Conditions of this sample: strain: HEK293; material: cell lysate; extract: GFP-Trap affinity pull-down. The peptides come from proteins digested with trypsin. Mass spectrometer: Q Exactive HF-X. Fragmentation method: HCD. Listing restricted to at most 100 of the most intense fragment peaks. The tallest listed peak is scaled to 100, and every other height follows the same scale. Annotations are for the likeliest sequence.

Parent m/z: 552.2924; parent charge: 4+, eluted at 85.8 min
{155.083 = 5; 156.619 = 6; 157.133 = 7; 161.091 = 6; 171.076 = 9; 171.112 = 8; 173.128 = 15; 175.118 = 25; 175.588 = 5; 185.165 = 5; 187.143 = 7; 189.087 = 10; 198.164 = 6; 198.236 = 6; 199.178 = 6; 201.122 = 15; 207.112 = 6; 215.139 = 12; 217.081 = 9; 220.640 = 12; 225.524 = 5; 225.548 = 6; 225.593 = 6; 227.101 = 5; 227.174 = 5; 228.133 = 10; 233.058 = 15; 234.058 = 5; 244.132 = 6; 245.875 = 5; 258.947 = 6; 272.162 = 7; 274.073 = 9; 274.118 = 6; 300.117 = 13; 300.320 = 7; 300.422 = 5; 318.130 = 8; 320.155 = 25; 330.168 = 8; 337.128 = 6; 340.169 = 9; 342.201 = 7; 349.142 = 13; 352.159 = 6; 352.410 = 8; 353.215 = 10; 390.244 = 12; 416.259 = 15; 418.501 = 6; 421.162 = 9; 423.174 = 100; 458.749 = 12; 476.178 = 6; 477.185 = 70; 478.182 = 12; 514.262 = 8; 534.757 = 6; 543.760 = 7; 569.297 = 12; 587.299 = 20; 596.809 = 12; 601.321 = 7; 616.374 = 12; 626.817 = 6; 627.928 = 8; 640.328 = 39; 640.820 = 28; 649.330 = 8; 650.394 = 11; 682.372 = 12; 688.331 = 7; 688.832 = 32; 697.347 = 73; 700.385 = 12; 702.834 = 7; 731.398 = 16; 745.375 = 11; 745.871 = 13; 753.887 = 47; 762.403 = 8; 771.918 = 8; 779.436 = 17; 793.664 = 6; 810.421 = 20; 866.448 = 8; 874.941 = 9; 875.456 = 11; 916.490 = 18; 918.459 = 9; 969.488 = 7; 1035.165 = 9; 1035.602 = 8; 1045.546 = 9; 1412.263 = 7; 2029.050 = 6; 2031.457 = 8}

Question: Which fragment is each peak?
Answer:
* 175.118 = y1
* 390.244 = y3
* 650.394 = y5
* 779.436 = y6
* 916.490 = y7
* 458.749 = y7++
* 1045.546 = y8
* 596.809 = y9++
* 640.328 = y10++
* 697.347 = y11++
* 753.887 = y12++
* 810.421 = y13++
* 874.941 = y14++
* 918.459 = y15++
* 587.299 = b6
* 700.385 = b7
* 762.403 = y6-NH3
* 514.262 = y8-H2O++
* 688.331 = y11-H2O++
* 688.832 = y11-NH3++
* 745.375 = y12-NH3++
* 866.448 = y14-NH3++
* 353.215 = b4-H2O
* 569.297 = b6-H2O
* 682.372 = b7-H2O
* 300.117 = internal TSE-H2O
* 318.130 = internal TSE
* 745.871 = y12-NH3++ 13C

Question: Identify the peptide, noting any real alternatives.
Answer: {"VGLTSEILNSFEHEFLSKR": 0.99}